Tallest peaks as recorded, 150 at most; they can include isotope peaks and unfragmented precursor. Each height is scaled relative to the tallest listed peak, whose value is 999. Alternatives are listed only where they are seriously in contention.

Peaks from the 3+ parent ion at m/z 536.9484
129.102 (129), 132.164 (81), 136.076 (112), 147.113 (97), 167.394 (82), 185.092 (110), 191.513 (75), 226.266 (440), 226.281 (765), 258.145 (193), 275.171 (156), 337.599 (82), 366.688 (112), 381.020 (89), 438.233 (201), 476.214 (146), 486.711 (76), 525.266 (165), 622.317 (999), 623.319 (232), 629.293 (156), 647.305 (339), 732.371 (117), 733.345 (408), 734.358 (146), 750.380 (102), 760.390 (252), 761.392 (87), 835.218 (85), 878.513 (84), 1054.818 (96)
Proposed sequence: M(ox)SELGLLVQPSYQK
Conf.: secure, 99%
PTMs: oxidation on M1
Mass error: +0.3 ppm
Matched intensity: 66%
Protein match: TROVE domain-containing protein (CHLRE_17g726850v5, A0A2K3CQP7)
Location: 553-566
Species: Chlamydomonas reinhardtii
Order not shown by the fragments: M1-L6
Fragment annotation: y1-H2O+ at 129.102, immonium Y at 136.076, y1+ at 147.113, int PS at 185.092, y2-NH3+ at 258.145, y2+ at 275.171, y6-H2O++ at 366.688, y3+ at 438.233, int QPSY at 476.214, y4+ at 525.266, y5+ at 622.317, y5+ M+1 at 623.319, b6-H2O+ at 629.293, b6+ at 647.305, y6-H2O+ at 732.371, y6-NH3+ at 733.345, y6+ at 750.380, b7+ at 760.390, b7+ M+1 at 761.392

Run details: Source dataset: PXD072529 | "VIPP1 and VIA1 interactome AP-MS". Species in the dataset: Synechocystis sp. PCC 6803 and Chlamydomonas reinhardtii. Proteins were subjected to digestion with trypsin. Fragmented using HCD.